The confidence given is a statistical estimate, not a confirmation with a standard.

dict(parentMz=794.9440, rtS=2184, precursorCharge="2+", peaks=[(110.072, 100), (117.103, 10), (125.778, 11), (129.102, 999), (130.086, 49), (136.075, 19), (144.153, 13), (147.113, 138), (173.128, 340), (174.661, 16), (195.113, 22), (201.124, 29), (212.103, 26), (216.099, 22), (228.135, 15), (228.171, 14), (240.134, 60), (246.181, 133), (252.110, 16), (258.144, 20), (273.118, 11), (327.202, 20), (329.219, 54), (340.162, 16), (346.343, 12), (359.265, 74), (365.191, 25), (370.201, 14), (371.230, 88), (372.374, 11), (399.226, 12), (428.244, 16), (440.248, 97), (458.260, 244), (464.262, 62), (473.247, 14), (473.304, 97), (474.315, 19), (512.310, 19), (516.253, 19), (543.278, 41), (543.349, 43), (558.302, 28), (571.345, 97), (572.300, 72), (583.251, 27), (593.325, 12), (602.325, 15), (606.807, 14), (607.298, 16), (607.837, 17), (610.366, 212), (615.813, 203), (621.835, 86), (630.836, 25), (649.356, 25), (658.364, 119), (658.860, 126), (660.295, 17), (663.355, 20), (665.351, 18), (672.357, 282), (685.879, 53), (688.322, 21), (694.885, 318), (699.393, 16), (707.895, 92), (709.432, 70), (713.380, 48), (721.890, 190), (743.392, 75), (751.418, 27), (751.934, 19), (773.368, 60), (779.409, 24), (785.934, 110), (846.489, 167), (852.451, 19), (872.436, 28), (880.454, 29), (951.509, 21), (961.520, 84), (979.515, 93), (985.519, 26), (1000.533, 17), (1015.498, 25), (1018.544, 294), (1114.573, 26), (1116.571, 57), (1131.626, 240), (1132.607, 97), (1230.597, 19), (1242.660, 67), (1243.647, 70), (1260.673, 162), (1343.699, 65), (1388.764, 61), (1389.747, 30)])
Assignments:
147.11 y1
246.18 y2
359.27 y3
473.30 y4
610.37 y5
709.43 y6
846.49 y7
961.52 y8
1018.54 y9
1131.63 y10
1260.67 y11
630.84 y11^2+
1388.76 y12
694.89 y12^2+
751.42 y13^2+
201.12 b2
329.22 b3
458.26 b4
571.35 b5
743.39 b7
880.45 b8
979.52 b9
1116.57 b10
615.81 b11^2+
1343.70 b12
672.36 b12^2+
721.89 b13^2+
129.10 y1-H2O
130.09 y1-NH3
228.17 y2-H2O
1000.53 y9-H2O
1242.66 y11-H2O
1243.65 y11-NH3
621.84 y11-H2O^2+
685.88 y12-H2O^2+
440.25 b4-H2O
606.81 b11-H2O^2+
607.30 b11-NH3^2+
663.36 b12-H2O^2+
713.38 b13-NH3^2+
173.13 a2
543.35 a5
852.45 a8
785.93 p-H2O^2+
228.14 int NL
240.13 int KE-H2O
252.11 int HN
258.14 int KE
327.20 int NLV
365.19 int HNL
371.23 int IKE
464.26 int VHNL
110.07 imm H
Suggested sequence: SIKELGDHVHNLVK
Confidence: 99%
Alternative assignments: none
Modified residues: none
Chemical formula: C70H117N21O21
Precursor error: +0.1 ppm
Explained intensity: 82%
Protein match: Ferritin, mitochondrial (FTMT, Q8N4E7)
Position in protein: 204-217
Species: Homo sapiens
Measured neutral mass: 1587.873 Da
Residues whose order the peaks leave open: none

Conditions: The sample analysed here came from Homo sapiens. Recorded for this sample: material: ejaculated spermatozoa. Proteins were subjected to digestion with trypsin. Spectra were acquired by HCD fragmentation.